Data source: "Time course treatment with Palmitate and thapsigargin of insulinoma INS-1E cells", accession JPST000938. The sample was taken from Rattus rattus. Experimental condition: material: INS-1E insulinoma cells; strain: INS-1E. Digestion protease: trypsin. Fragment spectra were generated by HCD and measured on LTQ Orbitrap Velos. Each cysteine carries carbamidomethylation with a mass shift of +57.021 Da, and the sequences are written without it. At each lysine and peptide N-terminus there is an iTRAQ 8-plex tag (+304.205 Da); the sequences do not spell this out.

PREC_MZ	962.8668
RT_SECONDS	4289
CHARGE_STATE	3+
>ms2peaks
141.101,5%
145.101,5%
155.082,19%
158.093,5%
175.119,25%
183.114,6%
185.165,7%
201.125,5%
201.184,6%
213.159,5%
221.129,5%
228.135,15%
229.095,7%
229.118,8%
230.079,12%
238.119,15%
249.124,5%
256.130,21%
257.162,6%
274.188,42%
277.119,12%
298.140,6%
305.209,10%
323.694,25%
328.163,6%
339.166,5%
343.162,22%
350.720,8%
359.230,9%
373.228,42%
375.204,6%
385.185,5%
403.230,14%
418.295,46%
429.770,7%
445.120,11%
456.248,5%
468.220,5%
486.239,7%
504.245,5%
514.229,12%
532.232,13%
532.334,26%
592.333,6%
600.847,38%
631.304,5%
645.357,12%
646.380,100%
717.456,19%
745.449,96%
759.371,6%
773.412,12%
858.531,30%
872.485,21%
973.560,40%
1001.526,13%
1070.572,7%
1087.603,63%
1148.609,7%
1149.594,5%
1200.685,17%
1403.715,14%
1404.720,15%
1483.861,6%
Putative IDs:
* INNVIDNLIVAPGTFEVQIEEVR (confidence 99%)
Formula: C122[13C]7H212N33[15N]O40 | Calculated mass: 2885.5805 Da | Precursor mass error: -0.7 ppm | Share of listed intensity explained: 79% | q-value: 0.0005 | Neutral mass: 2885.579 Da | Order taken from the database: I9-A11, P12-T14, I19-E20
Ion assignments:
155.082 internal PG
158.093 y1-NH3
175.119 y1
185.165 internal VI-CO
201.125 internal ID-CO
213.159 internal VI
221.129 internal TF-CO
228.135 internal NL
229.095 internal NN
229.118 internal ID
230.079 internal DN
238.119 internal PGT-H2O
249.124 internal TF
256.130 internal PGT
257.162 y2-NH3
274.188 y2
277.119 internal FE
305.209 tag ion
328.163 internal NNV
343.162 internal IDN
403.230 y3
418.295 b1
456.248 internal IDNL
504.245 internal FEVQ
532.232 internal PGTFE
532.334 b2
631.304 internal PGTFEV
645.357 y5
646.380 b3
717.456 a4
745.449 b4
773.412 y6
858.531 b5
872.485 y7
973.560 b6
1001.526 y8
1070.572 b7-NH3
1087.603 b7
1148.609 y9
1149.594 y9 iso1
1200.685 b8
1403.715 y12
1404.720 y12 iso1
1483.861 b11